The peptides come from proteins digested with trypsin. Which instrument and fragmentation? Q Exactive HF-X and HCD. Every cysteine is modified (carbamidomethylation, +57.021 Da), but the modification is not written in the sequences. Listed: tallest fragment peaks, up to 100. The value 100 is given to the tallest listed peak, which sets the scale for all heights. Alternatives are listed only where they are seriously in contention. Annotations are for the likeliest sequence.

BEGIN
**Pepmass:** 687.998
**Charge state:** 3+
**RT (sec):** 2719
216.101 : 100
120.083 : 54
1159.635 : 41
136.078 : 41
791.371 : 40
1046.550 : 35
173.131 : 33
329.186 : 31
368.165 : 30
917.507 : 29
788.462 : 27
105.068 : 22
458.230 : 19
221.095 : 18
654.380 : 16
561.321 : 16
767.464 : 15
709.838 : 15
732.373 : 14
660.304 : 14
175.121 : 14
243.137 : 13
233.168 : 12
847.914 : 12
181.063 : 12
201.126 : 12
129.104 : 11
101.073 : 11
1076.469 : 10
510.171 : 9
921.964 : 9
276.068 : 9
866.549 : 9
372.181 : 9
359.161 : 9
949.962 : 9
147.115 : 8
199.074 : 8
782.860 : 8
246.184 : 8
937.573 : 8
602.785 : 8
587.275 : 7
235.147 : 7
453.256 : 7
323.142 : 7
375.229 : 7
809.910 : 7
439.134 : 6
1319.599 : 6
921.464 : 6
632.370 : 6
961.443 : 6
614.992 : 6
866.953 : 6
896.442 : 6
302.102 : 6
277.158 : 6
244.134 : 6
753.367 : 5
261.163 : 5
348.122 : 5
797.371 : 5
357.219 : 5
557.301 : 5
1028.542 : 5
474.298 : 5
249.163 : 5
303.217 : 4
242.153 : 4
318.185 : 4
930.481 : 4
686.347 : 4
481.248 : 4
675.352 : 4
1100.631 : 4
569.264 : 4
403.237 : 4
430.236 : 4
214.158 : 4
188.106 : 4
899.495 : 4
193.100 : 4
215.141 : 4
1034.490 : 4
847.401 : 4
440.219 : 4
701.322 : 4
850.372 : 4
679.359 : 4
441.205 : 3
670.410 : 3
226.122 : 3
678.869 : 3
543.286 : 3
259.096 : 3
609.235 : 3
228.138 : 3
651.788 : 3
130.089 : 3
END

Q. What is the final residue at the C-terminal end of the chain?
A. R = arginine.

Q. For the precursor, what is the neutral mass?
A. It comes to 2060.972 Da, via (m/z − 1.00728) × 3.

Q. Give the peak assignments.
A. 175.121 y1, 403.237 y3, 675.352 y6, 732.373 y7, 847.401 y8, 961.443 y9, 1076.469 y10, 602.785 y11^2, 1319.599 y12, 660.304 y12^2, 709.838 y13^2, 791.371 y14^2, 847.914 y15^2, 949.962 y17^2, 221.095 b2, 368.165 b3, 481.248 b4, 244.134 y4-17^2, 651.788 y12-17^2, 701.322 y13-17^2, 782.860 y14-17^2, 193.100 a2, 453.256 a4, 318.185 internal-GFI, 359.161 internal-DKD, 458.230 internal-VDKD, 120.083 imm. F, 136.078 imm. Y

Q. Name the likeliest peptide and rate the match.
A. YGFIYVDKDNDGNGTLDR
Estimated confidence: 99%

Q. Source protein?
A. 6-phospho-beta-glucosidase (CKN69_05230, A0A7Z8CZN6, Carnobacterium divergens), residues 441 to 458; it is shared, with other genes numbering 2.

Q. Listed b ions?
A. b2, b3 and b4.

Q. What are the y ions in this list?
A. y1, y3, y6, y7, y8, y9, y10, y11, y12, y13, y14, y15 and y17.

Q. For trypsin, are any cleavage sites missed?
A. 1 missed, following K8.